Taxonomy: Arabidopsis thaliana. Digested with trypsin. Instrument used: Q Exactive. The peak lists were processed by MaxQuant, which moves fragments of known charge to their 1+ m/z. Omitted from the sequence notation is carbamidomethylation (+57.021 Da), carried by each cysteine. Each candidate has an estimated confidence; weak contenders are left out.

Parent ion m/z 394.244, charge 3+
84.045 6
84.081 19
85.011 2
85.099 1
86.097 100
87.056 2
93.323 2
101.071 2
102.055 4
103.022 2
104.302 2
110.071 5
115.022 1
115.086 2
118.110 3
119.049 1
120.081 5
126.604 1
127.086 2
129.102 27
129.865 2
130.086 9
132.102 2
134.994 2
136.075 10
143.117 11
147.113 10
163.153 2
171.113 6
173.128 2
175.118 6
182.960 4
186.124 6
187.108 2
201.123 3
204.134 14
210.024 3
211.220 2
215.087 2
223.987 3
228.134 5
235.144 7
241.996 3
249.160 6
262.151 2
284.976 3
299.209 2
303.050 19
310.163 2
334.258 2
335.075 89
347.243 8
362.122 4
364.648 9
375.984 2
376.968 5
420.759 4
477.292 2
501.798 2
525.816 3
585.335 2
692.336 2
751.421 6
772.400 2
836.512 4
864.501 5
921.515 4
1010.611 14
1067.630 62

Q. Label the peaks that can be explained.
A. imm(L/I) at 86.097 | y12 at 1067.630 | y1-H2O at 129.102 | imm(K-NH3) at 84.081 | y11 at 1010.611 | y2 at 204.134 | a2 at 143.117 | y1 at 147.113 | y1-NH3 at 130.086 | b2 at 171.113 | y2-H2O at 186.124 | b10 at 864.501 | b3 at 228.134 | a10 at 836.512 | y9++ at 420.759 | y7 at 585.335 | y2-NH3 at 187.108 | y3-H2O at 299.209

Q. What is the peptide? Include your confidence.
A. LGGLVRGPGGLGK (0.99)

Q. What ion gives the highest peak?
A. m/z: 86.097 | Ion: imm(L/I) | Description: the immonium ion of leucine or isoleucine

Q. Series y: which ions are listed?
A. y1, y2, y7, y9, y11 and y12.

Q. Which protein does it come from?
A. Embryo-specific protein ATS3 (ATS3, Q9LYP6), residues 71 to 83.